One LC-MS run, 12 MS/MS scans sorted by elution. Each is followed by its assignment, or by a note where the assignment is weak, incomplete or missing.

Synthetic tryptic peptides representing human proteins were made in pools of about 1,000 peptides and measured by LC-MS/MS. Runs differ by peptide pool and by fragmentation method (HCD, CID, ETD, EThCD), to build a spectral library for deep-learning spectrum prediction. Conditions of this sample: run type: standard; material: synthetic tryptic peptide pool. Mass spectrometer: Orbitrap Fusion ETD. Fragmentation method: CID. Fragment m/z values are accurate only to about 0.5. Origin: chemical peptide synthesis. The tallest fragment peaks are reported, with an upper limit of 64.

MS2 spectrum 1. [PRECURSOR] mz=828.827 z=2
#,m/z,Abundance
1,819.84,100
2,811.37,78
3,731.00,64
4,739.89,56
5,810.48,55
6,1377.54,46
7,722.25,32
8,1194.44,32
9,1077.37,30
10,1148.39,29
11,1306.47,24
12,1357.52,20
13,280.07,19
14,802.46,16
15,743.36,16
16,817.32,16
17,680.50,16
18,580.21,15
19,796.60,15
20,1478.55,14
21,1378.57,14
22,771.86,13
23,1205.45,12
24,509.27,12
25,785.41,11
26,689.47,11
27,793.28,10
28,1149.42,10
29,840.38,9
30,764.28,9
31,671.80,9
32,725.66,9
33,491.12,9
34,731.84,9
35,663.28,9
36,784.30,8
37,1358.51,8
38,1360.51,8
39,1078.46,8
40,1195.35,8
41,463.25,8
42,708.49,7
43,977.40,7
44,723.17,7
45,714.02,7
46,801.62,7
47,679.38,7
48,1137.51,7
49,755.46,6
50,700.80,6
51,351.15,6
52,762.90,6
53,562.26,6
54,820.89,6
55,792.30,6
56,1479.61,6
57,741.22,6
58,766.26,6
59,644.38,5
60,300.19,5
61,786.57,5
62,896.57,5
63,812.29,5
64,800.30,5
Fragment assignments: 280.07: y2 +TC[+57.0215] | 351.15: y3 +A | 509.27: y5 +GT | 580.21: y6 +A | 840.38: y8 +PY | 977.40: y9 +H | 1137.51: y10 +C[+57.0215] | 1194.44: y11 +G | 1357.52: y12 +Y | 679.38: y12 2+ | 771.86: y14 2+ +GQ | 300.19: b3 +NGQ | 463.25: b4 +Y | 817.32: b7 +GC[+57.0215]H | 1077.37: b9 +PY | 1148.39: b10 +A | 1205.45: b11 +G | 1306.47: b12 +T | 1377.54: b13 +A | 689.47: b13 2+ | 1478.55: b14 +T | 739.89: b14 2+ | 491.12: y5-H2O | 562.26: y6-H2O | 762.90: y14-H2O 2+ | 663.28: b6-NH3 | 800.30: b7-NH3 | 1360.51: b13-NH3 | 743.36: y7 or y13 2+ | 819.84: precursor-H2O 2+ | 1078.46: b9 M+1 | 1149.42: b10 M+1 | 1195.35: y11 M+1 | 1358.51: y12 M+1 | 1378.57: b13 M+1 | 1479.61: b14 M+1
Plausible peptides:
1) NGQYGC[+57.0215]HPYAGTATC[+57.0215] [99%]
Modifications: carbamidomethylation on C6 and carbamidomethylation on C15; Calculated mass: 1655.6457 Da; Bonds covered: 12 of 14; Residues whose order the peaks leave open: G2-Q3, P8-Y9

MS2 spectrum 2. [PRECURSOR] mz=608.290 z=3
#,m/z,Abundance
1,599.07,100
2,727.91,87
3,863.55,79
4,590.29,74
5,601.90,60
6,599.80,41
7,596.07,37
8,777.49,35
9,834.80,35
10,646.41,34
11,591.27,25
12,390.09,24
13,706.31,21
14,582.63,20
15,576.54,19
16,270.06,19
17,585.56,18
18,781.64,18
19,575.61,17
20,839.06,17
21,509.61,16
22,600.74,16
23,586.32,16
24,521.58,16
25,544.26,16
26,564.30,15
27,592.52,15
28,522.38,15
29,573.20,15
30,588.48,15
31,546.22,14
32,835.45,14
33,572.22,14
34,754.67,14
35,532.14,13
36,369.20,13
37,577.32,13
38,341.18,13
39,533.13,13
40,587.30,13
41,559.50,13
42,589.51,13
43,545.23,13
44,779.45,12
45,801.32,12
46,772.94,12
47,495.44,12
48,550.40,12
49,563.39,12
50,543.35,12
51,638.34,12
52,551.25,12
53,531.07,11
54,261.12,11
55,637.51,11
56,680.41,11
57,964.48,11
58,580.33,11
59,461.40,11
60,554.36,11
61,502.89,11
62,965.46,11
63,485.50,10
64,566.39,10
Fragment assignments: 261.12: y2 +NK | 390.09: y3 +E | 706.31: y7 | 646.41: y12 2+ | 727.91: y13 2+ +Y | 777.49: y14 2+ +V | 834.80: y15 2+ +D | 863.55: y16 2+ +G | 270.06: b3 +PGD | 369.20: b4 +V | 532.14: b5 +Y | 509.61: b9 2+ | 559.50: b10 2+ +V | 638.34: b12 2+ +TG | 839.06: b16 2+
Plausible peptides:
1) PGDVYSQRDVTGTGENK [99%]
Modifications: none; Calculated mass: 1821.8493 Da; Bonds covered: 11 of 16; Residues whose order the peaks leave open: S6-D9, T11-G12, T13-G14

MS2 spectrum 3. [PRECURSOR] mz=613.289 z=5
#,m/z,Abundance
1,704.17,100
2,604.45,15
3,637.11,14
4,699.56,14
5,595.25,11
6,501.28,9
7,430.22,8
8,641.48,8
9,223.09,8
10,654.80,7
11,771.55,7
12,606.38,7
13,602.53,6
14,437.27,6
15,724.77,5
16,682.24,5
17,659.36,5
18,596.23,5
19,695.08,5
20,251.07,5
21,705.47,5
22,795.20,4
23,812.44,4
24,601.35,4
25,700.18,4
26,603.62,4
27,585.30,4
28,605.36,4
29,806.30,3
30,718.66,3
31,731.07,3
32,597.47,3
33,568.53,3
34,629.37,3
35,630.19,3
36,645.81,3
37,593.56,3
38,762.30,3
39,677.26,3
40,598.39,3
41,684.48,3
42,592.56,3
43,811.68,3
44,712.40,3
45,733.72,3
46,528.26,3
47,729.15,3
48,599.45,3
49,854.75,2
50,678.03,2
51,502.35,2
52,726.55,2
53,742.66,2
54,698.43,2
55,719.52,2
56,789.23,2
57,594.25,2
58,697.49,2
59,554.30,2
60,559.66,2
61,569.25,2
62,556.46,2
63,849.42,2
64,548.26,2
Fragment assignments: 699.56: y12 2+ | 604.45: b10 2+ | 704.17: b12 2+ +EA | 595.25: b10-H2O 2+
Plausible peptides:
1) LKTHQHHNPNEAEQC[+57.0215]GTNSSQRLC[+57.0215]SK as its M+1 isotope [60%]

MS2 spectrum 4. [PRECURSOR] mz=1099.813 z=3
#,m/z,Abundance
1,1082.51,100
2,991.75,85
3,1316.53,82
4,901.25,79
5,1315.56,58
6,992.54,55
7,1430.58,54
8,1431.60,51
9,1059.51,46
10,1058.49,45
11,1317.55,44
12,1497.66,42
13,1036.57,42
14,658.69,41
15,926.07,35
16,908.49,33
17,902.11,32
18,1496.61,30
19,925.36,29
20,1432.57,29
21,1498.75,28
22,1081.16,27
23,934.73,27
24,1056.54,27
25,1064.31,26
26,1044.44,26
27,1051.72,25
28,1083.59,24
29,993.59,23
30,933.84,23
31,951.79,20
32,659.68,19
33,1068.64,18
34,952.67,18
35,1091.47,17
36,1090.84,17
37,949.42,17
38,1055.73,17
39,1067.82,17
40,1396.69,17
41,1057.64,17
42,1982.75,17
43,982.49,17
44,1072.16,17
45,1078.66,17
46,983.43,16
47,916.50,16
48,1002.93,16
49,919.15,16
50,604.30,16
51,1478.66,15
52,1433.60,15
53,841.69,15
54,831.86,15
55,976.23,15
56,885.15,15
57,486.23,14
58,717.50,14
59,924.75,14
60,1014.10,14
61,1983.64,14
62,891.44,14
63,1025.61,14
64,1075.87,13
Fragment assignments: 604.30: y5 | 717.50: y6 +I | 1058.49: y9 +PDE | 1315.56: y11 +PC[+57.0215] | 1430.58: y12 +D | 901.25: y16 2+ | 951.79: y17 2+ +T | 949.42: b8 | 1078.66: b9 +E | 1496.61: b13 | 933.84: b17 2+ | 991.75: b18 2+ +D | 1497.66: b27 2+ | 1478.66: b13-H2O | 831.86: b15-H2O 2+ | 982.49: b18-H2O 2+ | 925.36: b17-NH3 2+ or b17-H2O 2+ | 1431.60: y12 M+1
Plausible peptides:
1) LTQPHAWDEDSDTPSSVDPC[+57.0215]PDEISDVQR as its M+1 isotope [85%]
Modifications: carbamidomethylation on C20; Calculated mass: 3295.4211 Da; Bonds covered: 10 of 28; Residues whose order the peaks leave open: L1-D8, D10-D12, P14-V17, P19-C20, P21-E23, S25-V27, Q28-R29

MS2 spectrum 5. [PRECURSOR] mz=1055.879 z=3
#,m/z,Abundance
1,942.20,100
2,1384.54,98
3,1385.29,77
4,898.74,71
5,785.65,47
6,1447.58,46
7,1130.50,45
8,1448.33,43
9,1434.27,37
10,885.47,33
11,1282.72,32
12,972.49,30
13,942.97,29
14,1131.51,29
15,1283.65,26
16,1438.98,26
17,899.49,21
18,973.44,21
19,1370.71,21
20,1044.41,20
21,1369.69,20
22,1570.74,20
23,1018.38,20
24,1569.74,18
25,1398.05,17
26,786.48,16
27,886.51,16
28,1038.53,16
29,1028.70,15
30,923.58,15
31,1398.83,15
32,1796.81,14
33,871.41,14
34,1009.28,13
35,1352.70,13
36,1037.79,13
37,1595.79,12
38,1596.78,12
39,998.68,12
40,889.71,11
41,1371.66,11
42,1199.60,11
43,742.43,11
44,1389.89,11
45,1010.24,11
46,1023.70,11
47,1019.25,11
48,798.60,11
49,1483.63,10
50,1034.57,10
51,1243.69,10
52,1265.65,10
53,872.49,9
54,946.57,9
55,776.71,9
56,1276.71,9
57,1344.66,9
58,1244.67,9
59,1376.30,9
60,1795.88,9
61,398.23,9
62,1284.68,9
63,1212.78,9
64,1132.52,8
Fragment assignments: 742.43: y6 | 871.41: y7 +E | 972.49: y8 +T | 1130.50: y10 +AS | 1243.69: y11 +L | 1344.66: y12 +T | 1570.74: y14 +PQ[+0.9840] | 785.65: y14 2+ | 1796.81: y16 +PE | 898.74: y16 2+ | 942.20: y17 2+ +S | 1034.57: y19 2+ +AI | 1384.54: y25 2+ | 923.58: y25 3+ | 1434.27: y26 2+ +V | 1483.63: y27 2+ +V | 398.23: b4 | 1282.72: b12 | 1369.69: b13 +S | 1595.79: b15 +PE | 798.60: b15 2+ | 1018.38: b19 2+ | 1212.78: b23 2+ | 1276.71: b24 2+ +Q | 1398.05: b26 2+ +NE | 1447.58: b27 2+ +V | 1265.65: b12-NH3 | 1352.70: b13-NH3 | 872.49: y7 M+1 | 973.44: y8 M+1 | 1131.51: y10 M+1 | 1244.67: y11 M+1 | 1283.65: b12 M+1 | 1370.71: b13 M+1 | 1596.78: b15 M+1
Plausible peptides:
1) QAVVPLNKM[+15.9949]TAISPEPQ[+0.9840]TLASTEQNEVPR [75%]
2) QAVVPLN[+0.9840]KM[+15.9949]TAISPEPQTLASTEQNEVPR [15%]

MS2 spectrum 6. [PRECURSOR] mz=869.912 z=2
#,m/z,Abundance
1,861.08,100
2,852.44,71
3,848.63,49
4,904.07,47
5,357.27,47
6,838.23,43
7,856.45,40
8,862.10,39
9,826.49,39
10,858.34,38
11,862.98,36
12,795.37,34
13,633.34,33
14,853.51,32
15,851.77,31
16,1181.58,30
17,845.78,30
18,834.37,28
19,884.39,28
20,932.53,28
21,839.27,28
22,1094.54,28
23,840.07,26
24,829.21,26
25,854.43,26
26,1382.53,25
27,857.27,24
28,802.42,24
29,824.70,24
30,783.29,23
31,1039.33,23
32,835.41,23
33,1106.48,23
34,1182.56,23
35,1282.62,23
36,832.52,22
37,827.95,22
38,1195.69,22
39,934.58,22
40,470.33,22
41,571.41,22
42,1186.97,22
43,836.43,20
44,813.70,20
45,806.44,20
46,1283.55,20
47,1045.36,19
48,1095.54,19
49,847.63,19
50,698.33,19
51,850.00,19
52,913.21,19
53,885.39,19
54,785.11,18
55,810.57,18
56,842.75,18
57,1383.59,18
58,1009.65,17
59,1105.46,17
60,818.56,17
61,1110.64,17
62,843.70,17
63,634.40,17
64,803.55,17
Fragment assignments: 357.27: y3 +PLK | 470.33: y4 +L | 633.34: y5 +Y | 847.63: y7 +TI | 934.58: y8 +S | 1094.54: y9 +C[+57.0215] | 1181.58: y10 +S | 1282.62: y11 +T | 1106.48: b10 | 1382.53: b12 +YL | 861.08: precursor-H2O 2+ | 634.40: y5 M+1 | 1095.54: y9 M+1 | 1182.56: y10 M+1 | 1283.55: y11 M+1 | 1383.59: b12 M+1
Plausible peptides:
1) PDEDTSC[+57.0215]STIYLPLK [99%]
Modifications: carbamidomethylation on C7; Calculated mass: 1737.8131 Da; Bonds covered: 8 of 14; Residues whose order the peaks leave open: P1-D4, T9-I10, P13-K15

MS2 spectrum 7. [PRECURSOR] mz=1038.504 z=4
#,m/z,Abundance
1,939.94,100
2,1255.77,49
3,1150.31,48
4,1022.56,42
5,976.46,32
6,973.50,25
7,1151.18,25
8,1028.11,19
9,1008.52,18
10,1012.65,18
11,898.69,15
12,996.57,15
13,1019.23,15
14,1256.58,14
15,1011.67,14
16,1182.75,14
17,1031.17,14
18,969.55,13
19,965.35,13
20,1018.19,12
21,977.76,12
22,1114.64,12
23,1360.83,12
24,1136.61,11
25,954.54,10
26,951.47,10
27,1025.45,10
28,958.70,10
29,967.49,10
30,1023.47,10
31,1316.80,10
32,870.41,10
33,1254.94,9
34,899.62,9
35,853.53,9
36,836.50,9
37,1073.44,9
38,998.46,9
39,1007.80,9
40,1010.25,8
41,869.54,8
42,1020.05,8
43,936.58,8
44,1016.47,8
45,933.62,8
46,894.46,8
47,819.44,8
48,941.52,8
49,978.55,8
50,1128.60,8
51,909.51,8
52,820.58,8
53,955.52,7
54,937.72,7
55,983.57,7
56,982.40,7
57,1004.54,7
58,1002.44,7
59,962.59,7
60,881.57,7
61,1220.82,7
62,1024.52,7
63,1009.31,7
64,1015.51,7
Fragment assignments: none
Plausible peptides: none found

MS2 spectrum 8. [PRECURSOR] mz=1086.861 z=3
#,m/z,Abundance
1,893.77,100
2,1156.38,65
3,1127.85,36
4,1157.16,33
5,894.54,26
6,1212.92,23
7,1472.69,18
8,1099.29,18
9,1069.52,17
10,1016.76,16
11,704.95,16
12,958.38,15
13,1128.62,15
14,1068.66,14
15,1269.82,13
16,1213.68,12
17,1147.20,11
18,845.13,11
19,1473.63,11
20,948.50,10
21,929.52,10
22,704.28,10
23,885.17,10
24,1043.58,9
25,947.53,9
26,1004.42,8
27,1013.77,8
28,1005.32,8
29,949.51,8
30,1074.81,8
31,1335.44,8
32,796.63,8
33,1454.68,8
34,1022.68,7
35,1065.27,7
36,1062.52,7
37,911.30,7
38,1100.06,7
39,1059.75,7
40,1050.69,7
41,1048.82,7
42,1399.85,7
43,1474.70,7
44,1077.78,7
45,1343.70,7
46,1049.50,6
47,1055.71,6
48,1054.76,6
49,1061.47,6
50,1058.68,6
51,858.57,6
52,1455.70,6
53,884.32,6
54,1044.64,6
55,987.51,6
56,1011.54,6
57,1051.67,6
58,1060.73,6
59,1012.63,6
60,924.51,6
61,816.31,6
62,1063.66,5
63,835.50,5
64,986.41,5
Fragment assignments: none
Plausible peptides: unknown

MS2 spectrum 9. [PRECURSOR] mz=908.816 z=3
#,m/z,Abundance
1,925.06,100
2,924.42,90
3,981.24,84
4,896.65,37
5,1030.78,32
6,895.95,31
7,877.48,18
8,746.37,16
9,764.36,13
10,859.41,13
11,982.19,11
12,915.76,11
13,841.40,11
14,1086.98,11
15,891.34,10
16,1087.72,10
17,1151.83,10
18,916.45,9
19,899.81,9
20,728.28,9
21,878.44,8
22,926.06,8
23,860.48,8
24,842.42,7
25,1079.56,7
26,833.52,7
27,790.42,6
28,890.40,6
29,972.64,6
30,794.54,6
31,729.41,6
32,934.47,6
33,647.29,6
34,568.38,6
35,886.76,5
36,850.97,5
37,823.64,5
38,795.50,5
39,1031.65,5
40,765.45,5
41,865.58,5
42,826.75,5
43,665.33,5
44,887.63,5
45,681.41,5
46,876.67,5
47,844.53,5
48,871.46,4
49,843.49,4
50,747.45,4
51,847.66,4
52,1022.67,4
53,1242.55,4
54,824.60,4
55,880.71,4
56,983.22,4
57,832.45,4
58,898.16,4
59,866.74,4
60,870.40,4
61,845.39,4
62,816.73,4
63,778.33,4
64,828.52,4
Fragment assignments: 568.38: y5 | 681.41: y6 +L | 794.54: y7 +L | 865.58: y8 +A | 895.95: y16 2+ | 924.42: y17 2+ +G | 981.24: y18 2+ +L | 1030.78: y19 2+ +V | 1086.98: y20 2+ +L | 1151.83: y21 2+ +E | 665.33: b6 | 764.36: b7 +V | 877.48: b8 +L | 934.47: b9 +G | 915.76: y17-H2O 2+ | 647.29: b6-H2O | 746.37: b7-H2O | 859.41: b8-H2O | 916.45: b9-H2O | 747.45: b7-H2O M+1 | 765.45: b7 M+1 | 860.48: b8-H2O M+1 | 878.44: b8 M+1
Plausible peptides:
1) SSTFELVLGPDQHAYTLALLGNHLK [99%]
Modifications: none; Calculated mass: 2723.4283 Da; Bonds covered: 10 of 24; Residues whose order the peaks leave open: S1-F4, P10-L17, G21-K25

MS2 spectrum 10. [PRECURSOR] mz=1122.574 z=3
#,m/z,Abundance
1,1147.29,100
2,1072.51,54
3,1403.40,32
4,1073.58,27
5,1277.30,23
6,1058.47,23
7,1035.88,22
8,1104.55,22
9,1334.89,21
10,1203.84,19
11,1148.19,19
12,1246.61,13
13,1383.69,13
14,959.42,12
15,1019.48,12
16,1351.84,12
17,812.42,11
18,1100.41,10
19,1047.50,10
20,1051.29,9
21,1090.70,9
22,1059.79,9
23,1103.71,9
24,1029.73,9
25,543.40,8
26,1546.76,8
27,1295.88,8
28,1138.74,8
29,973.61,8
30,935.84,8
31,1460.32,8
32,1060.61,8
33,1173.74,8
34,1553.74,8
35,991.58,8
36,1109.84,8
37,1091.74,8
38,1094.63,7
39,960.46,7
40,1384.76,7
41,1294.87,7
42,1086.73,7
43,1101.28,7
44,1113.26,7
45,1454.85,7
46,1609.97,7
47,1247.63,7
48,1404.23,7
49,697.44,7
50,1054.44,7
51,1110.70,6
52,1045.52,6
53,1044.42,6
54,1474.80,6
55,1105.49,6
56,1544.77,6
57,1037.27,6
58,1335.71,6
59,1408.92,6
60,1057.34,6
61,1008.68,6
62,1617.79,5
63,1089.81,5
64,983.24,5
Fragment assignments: 1019.48: y9 | 1246.61: y11 +VQ | 1383.69: y12 +H | 1546.76: y13 +Y | 1617.79: y14 +A | 1147.29: y21 2+ | 1203.84: y22 2+ +I | 1277.30: y23 2+ +F | 1334.89: y24 2+ +D | 1403.40: y25 2+ +H | 935.84: y25 3+ | 973.61: y26 3+ +L | 697.44: b6 | 812.42: b7 +D | 959.42: b8 +F | 1072.51: b9 +I | 991.58: b18 2+ | 1059.79: b19 2+ +H | 1173.74: b21 2+ +VQ | 1351.84: b24 2+ +NEI | 1553.74: b28 2+ | 1609.97: b29 2+ +I | 1054.44: b9-H2O | 1035.88: b28 3+ or y28 3+ | 960.46: b8 M+1 | 1073.58: b9 M+1 | 1247.63: y11 M+1 | 1384.76: y12 M+1
Plausible peptides:
1) FLGELHDFIPGTSGYLAYHVQNEINMSAIK as its M+1 isotope [85%]
Modifications: none; Calculated mass: 3363.6598 Da; Bonds covered: 14 of 29; Residues whose order the peaks leave open: F1-E4, P10-L16, V20-Q21, N22-I24, N25-A28

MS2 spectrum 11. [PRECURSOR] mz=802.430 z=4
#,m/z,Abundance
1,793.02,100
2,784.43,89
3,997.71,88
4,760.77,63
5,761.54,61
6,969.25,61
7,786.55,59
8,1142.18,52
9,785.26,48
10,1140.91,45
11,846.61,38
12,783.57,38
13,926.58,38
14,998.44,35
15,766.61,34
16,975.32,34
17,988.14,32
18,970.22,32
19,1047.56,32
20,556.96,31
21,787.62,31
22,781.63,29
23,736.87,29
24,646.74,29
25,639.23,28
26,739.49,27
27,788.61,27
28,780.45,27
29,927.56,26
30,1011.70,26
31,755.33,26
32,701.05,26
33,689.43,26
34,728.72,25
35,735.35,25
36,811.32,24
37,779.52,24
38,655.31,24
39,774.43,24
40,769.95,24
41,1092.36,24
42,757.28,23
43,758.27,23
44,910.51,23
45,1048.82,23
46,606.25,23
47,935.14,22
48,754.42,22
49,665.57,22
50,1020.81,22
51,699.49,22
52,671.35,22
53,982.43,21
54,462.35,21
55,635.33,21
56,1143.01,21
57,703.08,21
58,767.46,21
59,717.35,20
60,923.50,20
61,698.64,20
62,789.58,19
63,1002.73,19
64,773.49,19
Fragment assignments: 639.23: y5 | 923.50: y7 +M[+15.9949]H | 462.35: y7 2+ | 846.61: y14 2+ | 975.32: y17 2+ +GSL | 1048.82: y18 2+ +F | 1092.36: y19 2+ +S | 1140.91: y20 2+ +P | 784.43: y21 3+ +A | 655.31: b6 | 926.58: b9 +SLA | 1142.18: b22 2+ | 927.56: b9 M+1
Plausible peptides:
1) VSFAHLSLAPSFGSLVALKELDM[+15.9949]HGIFFR as its M+1 isotope [90%]
Modifications: oxidation on M23; Calculated mass: 3204.6794 Da; Bonds covered: 9 of 28; Residues whose order the peaks leave open: V1-L6, S7-L8, G13-L15, V16-D22, M23-H24, G25-R29

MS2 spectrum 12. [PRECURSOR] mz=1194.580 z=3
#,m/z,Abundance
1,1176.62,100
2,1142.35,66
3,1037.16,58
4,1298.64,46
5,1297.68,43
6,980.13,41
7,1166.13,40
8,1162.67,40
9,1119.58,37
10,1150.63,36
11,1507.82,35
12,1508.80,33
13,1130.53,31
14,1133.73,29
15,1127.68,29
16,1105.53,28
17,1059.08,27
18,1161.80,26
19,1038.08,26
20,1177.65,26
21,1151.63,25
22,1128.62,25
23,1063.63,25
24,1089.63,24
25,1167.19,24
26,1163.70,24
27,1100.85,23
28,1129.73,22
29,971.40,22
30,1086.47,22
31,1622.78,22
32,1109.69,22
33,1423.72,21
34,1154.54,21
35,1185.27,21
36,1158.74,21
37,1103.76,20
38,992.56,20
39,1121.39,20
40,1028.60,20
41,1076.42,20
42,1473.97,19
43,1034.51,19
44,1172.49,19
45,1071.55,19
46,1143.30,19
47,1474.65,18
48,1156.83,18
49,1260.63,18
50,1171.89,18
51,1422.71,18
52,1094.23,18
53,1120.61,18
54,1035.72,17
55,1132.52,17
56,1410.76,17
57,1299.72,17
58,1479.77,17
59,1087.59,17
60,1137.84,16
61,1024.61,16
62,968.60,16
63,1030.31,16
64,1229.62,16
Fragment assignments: 1297.68: y10 | 1410.76: y11 +L | 1507.82: y12 +P | 1063.63: y17 2+ | 1473.97: y24 2+ | 1119.58: y27 3+ +FFD | 1105.53: b9 | 980.13: b16 2+ | 1037.16: b17 2+ +N | 1142.35: b19 2+ +PL | 1422.71: b23 2+ | 1508.80: y12 M+1
Plausible peptides:
1) HSFFDHGYNHLVDQNFNPLPDYWLSLLYK as its M+2 isotope [85%]
Modifications: none; Calculated mass: 3578.7048 Da; Bonds covered: 9 of 28; Residues whose order the peaks leave open: H1-S2, F3-D5, H6-N9, H10-V12, D13-F16, P20-W23, L24-K29